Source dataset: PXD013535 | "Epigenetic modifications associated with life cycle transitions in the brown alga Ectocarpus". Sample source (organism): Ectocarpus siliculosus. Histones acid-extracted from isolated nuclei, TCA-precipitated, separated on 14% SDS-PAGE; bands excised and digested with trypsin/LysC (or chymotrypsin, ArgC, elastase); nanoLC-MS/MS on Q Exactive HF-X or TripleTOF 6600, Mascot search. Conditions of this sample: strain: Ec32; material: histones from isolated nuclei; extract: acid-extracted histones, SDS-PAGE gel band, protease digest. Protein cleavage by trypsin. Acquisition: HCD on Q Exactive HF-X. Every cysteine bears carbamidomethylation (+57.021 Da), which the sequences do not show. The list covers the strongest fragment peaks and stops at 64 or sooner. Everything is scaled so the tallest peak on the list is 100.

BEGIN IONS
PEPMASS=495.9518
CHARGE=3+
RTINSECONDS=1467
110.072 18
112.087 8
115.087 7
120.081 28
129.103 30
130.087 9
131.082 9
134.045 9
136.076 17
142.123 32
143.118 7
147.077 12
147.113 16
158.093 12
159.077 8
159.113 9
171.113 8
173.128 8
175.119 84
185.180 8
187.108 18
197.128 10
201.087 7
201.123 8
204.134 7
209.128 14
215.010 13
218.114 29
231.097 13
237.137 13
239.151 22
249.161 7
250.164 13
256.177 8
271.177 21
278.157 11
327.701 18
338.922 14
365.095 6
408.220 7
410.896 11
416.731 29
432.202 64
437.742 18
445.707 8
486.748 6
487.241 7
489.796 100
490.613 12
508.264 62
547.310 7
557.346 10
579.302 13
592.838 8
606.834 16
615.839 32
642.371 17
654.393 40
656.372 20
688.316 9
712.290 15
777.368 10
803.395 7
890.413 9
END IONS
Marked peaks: 489.80 -> y9 2+, 175.12 -> y1, 508.26 -> b4, 654.39 -> y6, 615.84 -> y11 2+, 416.73 -> b7 2+, 120.08 -> b2-NH3 2+, 239.15 -> b2-NH3, 656.37 -> b12 2+, 110.07 -> imm H, 327.70 -> y6 2+, 187.11 -> internal SV, 606.83 -> b11 2+, 579.30 -> b5, 158.09 -> y1-NH3, 410.90 -> y11 3+, 557.35 -> y5, 159.11 -> internal SV-CO, 256.18 -> b2, 112.09 -> imm R-NH3, 408.22 -> b7-NH3 2+, 547.31 -> y10 2+
Best candidate: VRHDAPRPPSVVR
Estimated confidence: near certain
Alternative assignments: none in contention
PTMs: none
Error: +0.8 ppm
Explained intensity: 51%
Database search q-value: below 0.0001
Source protein: N/a (Esi_0071_0117, D7G662)
Location: 304-316
Species: Ectocarpus siliculosus
Precursor neutral mass: 1484.834 Da